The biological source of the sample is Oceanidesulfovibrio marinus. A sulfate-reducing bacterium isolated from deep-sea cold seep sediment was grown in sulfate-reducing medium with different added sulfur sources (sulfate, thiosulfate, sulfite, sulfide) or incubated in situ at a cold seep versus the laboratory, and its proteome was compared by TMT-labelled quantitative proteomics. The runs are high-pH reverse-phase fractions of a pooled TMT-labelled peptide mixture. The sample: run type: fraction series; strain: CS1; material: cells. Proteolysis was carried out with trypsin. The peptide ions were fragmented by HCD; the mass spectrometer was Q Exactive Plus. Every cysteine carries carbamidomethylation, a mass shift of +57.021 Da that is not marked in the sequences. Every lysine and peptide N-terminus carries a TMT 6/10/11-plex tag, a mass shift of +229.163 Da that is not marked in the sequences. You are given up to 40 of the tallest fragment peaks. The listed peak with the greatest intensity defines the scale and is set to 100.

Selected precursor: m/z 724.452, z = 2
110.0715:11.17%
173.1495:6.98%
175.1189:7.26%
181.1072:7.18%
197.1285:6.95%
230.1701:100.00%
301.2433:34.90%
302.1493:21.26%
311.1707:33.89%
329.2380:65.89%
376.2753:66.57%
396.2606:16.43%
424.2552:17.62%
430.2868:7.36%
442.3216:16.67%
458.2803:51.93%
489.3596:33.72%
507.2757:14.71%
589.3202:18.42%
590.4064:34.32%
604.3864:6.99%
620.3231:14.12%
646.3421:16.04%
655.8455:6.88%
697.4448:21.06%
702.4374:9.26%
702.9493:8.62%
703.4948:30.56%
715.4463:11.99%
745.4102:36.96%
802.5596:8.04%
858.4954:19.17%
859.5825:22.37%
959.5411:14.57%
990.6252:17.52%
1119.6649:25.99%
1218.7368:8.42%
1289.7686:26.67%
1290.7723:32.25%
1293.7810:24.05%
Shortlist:
#1 VEMGVLTLK (prob. 99%)
Elemental formula: C60[13C]8H120N12[15N]2O17S
Explained intensity: 65%
Backbone bonds with an ion: 8 of 8
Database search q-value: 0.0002
Assigned peaks: intact tag at 230.1701; a1 at 301.2433; b1 at 329.2380; y1 at 376.2753; b2 at 458.2803; y2 at 489.3596; b3 at 589.3202; y3 at 590.4064; b4 at 646.3421; y4 at 703.4948; precursor-18^2 at 715.4463; b5 at 745.4102; y5 at 802.5596; b6 at 858.4954; y6 at 859.5825; b7 at 959.5411; y7 at 990.6252; y8 at 1119.6649